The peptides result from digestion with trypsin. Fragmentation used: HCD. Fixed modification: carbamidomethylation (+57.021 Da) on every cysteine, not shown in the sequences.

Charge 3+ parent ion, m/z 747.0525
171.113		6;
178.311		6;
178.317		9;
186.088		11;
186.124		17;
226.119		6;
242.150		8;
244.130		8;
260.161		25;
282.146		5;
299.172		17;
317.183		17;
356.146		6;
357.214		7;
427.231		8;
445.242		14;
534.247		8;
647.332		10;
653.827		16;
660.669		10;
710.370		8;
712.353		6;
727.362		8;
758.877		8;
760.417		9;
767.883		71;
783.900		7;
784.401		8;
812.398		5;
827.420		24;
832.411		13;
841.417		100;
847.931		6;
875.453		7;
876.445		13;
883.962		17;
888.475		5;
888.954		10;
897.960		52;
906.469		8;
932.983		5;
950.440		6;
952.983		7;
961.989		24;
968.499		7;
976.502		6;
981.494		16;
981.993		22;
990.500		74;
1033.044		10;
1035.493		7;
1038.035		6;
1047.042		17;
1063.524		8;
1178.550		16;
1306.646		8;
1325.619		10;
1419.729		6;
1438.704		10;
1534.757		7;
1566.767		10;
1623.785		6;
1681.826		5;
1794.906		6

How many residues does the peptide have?
19 residues long.

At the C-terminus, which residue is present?
Glutamine [Q].

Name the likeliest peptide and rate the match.
#1 LDKPEEWHTGLLDFLQGLQ [99%]

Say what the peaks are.
int. GL: 171.113
int. QG: 186.088
y2-18: 242.150
int. DK: 244.130
y2: 260.161
y3-18: 299.172
y3: 317.183
int. PEE: 356.146
b3: 357.214
y4-18: 427.231
y4: 445.242
b11^2: 653.827
b12^2: 710.370
b6: 712.353
b13-18^2: 758.877
b13^2: 767.883
b14-18^2: 832.411
b14^2: 841.417
b15-18^2: 888.954
b15^2: 897.960
b16-18^2: 952.983
b16^2: 961.989
b17-18^2: 981.494
b17-17^2: 981.993
b17^2: 990.500
b8: 1035.493
b18-18^2: 1038.035
b18^2: 1047.042
b11: 1306.646
b12: 1419.729
b13: 1534.757
b14: 1681.826
b15: 1794.906

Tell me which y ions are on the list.
y2, y3 and y4.

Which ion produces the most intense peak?
That peak, m/z 841.417, is b14^2: the first 14 residues (LDKPEEWHTGLLDF), charge 2+.

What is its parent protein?
Putative protein-lysine deacylase ABHD14B (ABHD14B, Q96IU4), residues 192 to 210.

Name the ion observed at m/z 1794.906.
Identity of m/z 1794.906: b15 - the first 15 residues (LDKPEEWHTGLLDFL), charge 1+.